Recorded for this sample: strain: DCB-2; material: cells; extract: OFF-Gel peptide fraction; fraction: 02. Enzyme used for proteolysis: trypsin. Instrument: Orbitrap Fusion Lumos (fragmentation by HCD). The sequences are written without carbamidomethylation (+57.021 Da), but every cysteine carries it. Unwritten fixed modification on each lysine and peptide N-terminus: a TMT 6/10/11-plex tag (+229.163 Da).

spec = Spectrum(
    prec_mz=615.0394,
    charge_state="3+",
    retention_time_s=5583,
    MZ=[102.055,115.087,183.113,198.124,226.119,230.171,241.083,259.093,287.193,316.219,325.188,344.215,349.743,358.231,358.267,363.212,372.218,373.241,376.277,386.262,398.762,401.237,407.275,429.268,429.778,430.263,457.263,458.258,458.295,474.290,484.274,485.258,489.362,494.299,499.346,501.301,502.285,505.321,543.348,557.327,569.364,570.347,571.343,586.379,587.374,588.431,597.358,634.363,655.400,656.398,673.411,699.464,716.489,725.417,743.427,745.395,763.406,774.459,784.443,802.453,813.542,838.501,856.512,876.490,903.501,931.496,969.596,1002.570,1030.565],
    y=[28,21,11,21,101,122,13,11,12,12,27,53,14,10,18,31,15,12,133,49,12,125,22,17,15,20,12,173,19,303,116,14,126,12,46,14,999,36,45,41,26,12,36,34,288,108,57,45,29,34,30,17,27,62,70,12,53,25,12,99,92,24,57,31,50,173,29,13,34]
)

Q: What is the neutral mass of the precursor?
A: The value is 1842.096 Da, the product of (m/z − 1.00728) and 3.

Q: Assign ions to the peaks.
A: 376.277 -> y1 +K, 489.362 -> y2 +L, 588.431 -> y3 +V, 716.489 -> y4 +Q, 813.542 -> y5 +P, 407.275 -> y5++, 287.193 -> b1 +G, 386.262 -> b2 +V, 499.346 -> b3 +I, 586.379 -> b4 +S, 673.411 -> b5 +S, 802.453 -> b6 +E, 931.496 -> b7 +E, 1030.565 -> b8 +V, 699.464 -> y4-NH3, 398.762 -> y5-NH3++, 655.400 -> b5-H2O, 784.443 -> b6-H2O, 358.267 -> a2, 774.459 -> a6, 903.501 -> a7, 1002.570 -> a8, 325.188 -> VPQ internal, 102.055 -> E immonium, 230.171 -> tag ion

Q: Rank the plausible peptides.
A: GVISSEEVPQVLK
Certainty: confident

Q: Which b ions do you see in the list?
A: b1, b2, b3, b4, b5, b6, b7 and b8.

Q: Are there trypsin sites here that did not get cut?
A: There are none.

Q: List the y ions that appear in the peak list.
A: y1, y2, y3, y4 and y5.